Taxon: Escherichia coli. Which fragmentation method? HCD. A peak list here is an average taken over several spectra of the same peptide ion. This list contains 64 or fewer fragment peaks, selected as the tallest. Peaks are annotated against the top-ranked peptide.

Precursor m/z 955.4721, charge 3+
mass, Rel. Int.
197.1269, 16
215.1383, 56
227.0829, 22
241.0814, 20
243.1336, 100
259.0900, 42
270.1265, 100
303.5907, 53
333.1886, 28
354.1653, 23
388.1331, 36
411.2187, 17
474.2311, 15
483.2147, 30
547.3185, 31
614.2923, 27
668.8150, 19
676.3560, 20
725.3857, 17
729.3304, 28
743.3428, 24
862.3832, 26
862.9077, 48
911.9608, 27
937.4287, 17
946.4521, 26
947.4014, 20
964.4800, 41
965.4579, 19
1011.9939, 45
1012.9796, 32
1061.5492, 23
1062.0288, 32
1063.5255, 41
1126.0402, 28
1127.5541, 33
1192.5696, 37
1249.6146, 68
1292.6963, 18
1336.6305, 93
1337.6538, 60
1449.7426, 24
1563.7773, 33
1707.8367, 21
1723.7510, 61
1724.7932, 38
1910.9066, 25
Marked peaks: y(3) +GTR (333.1886), y(5) +TL (547.3185), y(6) +E (676.3560), y(8) +C[Carbamidomethyl]K (964.4800), y(9) +V (1063.5255), y(10) +E (1192.5696), y(11) +G (1249.6146), y(12) +S (1336.6305), y(12)++ (668.8150), y(13) +L (1449.7426), y(13)++ (725.3857), y(14) +N (1563.7773), y(15) +C[Carbamidomethyl] (1723.7510), y(15)++ (862.3832), y(16)++ +V (911.9608), y(18)++ +IS (1011.9939), y(19)++ +V (1061.5492), y(20)++ +E (1126.0402), b(2) +LE (243.1336), b(5) +EEL (614.2923), b(6) +E (743.3428), y(8)-H2O (946.4521), y(8)-NH3++ (474.2311), b(3)-H2O (354.1653), b(4)-H2O (483.2147), a(2) (215.1383), int(EE-H2O) (241.0814), int(EE) (259.0900), int(EEE) (388.1331), y(12) isotope (1337.6538)
Top hit: LEEELEVISVC[Carbamidomethyl]NLSGEVC[Carbamidomethyl]KETLGTR, firm, 99%
Formula: C119H202N32O45S2; Theoretical neutral mass: 2863.3943 Da; Backbone bonds with an ion: 16 of 24; Taxon: Escherichia coli